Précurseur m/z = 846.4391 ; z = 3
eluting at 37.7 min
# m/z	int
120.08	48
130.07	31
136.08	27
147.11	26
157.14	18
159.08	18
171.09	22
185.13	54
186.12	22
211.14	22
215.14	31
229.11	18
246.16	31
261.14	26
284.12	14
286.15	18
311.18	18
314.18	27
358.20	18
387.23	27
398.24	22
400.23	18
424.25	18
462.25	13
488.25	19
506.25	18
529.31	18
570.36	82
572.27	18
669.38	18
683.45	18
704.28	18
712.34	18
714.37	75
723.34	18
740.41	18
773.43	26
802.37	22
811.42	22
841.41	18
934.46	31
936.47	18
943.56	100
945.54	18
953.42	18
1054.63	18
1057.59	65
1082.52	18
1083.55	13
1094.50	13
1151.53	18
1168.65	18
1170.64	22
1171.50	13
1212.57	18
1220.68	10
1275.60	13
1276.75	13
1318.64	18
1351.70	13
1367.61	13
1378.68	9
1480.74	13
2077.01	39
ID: LGVQLEEKGESFYNPYIPNVIK
Match probability: 90%
Precursor error: -10.2 ppm | Explained intensity: 31% | Cleavages seen: 8 of 21 | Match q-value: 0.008 | Protein: arginine--tRNA ligase (E5676_scaffold16G002830, A0A5D3CFK6) | Protein positions: 318-339 | Taxon: Cucumis melo | Order taken from the database: L1-Q4, L5-E10, S11-F12, P15-Y16, P18-I21
Interpreted peaks: 943.56 y8 | 570.36 y5 | 1057.59 y9 | 120.08 Imm-F | 136.08 Imm-Y | 147.11 y1 | 398.24 b4 | 488.25 NPYI internal | 424.25 IPNV internal | 683.45 y6 | 529.31 y9++ | 1083.55 b10 | 1480.74 b13 | 1220.68 y10

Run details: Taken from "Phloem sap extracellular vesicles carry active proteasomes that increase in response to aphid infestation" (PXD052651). The sample was obtained from Cucumis melo var. momordica. Conditions of this sample: material: phloem sap extracellular vesicles. Proteins were cut into peptides with trypsin. Mass spectrometer: TripleTOF 5600.